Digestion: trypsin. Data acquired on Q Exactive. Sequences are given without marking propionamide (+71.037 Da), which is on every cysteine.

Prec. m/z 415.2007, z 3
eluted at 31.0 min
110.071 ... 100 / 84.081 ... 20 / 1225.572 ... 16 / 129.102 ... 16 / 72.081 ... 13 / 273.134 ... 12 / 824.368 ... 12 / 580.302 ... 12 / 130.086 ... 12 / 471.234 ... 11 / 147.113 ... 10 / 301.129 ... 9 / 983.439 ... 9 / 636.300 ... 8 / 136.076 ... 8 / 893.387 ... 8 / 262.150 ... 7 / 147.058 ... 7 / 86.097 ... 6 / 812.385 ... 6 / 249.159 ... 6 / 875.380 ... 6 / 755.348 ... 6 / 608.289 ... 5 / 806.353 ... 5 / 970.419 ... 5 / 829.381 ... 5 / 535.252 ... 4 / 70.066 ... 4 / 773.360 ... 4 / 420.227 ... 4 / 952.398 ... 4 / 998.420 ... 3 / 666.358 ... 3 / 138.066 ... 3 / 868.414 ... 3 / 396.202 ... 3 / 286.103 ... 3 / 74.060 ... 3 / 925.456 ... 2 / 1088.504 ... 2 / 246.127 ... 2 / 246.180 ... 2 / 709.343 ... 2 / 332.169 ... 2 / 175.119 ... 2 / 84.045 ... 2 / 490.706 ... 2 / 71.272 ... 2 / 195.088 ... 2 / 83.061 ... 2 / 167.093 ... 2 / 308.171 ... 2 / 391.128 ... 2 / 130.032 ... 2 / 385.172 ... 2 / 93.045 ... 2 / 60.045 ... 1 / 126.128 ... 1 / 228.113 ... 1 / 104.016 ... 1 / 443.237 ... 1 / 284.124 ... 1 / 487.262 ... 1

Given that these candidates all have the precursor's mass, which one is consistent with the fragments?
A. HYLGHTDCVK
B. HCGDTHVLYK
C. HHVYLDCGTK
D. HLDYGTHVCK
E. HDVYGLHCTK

Selected: A, HYLGHTDCVK.

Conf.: 99%
Explained peaks: 72.081 is V immonium, 74.060 is y1^2, 84.081 is K-NH3 immonium, 86.097 is L/I immonium, 110.071 is H immonium, 129.102 is y1-H2O, 130.086 is y1-NH3, 136.076 is Y immonium, 147.113 is y1, 167.093 is internal-GH-CO, 195.088 is internal-GH, 246.180 is y2, 273.134 is a2, 301.129 is b2, 308.171 is internal-LGH, 391.128 is internal-TDC, 396.202 is b3-H2O, 420.227 is y3, 443.237 is a4, 471.234 is b4, 490.706 is b8-H2O^2, 535.252 is y4, 580.302 is a5, 608.289 is b5, 636.300 is y5, 709.343 is b6, 755.348 is y6-H2O, 773.360 is y6, 806.353 is b7-H2O, 824.368 is b7, 925.456 is y8-H2O, 970.419 is a8, 998.420 is b8, 1088.504 is y9-H2O